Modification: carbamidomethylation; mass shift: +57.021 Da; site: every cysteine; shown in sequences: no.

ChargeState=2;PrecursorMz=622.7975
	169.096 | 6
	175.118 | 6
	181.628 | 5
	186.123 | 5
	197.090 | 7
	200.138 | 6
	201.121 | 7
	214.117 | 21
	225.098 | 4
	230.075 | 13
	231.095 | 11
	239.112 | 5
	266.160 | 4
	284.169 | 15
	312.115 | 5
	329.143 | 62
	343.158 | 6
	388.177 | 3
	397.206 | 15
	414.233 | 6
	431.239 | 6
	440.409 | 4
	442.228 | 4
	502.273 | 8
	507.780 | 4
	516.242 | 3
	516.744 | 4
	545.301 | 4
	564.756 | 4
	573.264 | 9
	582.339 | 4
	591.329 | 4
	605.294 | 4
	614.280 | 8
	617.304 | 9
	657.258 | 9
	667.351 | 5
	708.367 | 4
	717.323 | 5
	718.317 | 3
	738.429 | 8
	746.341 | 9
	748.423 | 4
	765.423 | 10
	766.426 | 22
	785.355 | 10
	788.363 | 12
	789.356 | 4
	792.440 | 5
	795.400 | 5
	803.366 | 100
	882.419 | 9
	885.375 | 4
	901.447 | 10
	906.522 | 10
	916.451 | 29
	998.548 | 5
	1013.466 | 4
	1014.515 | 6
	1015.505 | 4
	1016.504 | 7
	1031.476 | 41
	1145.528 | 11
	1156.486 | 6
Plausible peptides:
* VNDIGEDAFHK (0.99)
Monoisotopic mass: 1243.5833 Da; Precursor mass error: -2.3 ppm; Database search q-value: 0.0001; Protein match: Protein kinase-like protein SCY1 (SCY1, P53009); Measured neutral mass: 1243.580 Da; Residues the ladder does not order: H10-K11
Assigned peaks:
a2: 186.123
b2-NH3: 197.090
b2: 214.117
int(ND): 230.075
y2-H2O: 266.160
y2: 284.169
b3-NH3: 312.115
b3: 329.143
int(NDI): 343.158
a4: 414.233
y3: 431.239
b4: 442.228
y4: 502.273
y9(2+): 516.242
y9(2+) 13C: 516.744
y10-NH3(2+): 564.756
y10(2+): 573.264
prec-NH3(2+): 614.280
y5: 617.304
y6: 746.341
y7-H2O: 785.355
y7: 803.366
y8: 916.451
y9-H2O: 1013.466
y9: 1031.476
y10: 1145.528

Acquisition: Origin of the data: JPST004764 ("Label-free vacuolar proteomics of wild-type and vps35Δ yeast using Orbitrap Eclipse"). Organism: Saccharomyces cerevisiae. Vacuole isolation from stationary-phase cells; digestion with the Preomics iST kit; label-free DDA on an Orbitrap Eclipse with FAIMS (-45/-65 V); Proteome Discoverer search against UniProt yeast, 1% FDR. Experimental condition: strain: BY4741; material: isolated vacuoles; genotype: vps35 deletion; time: stationary phase. The digest was prepared with trypsin. Acquisition: HCD on Orbitrap Eclipse.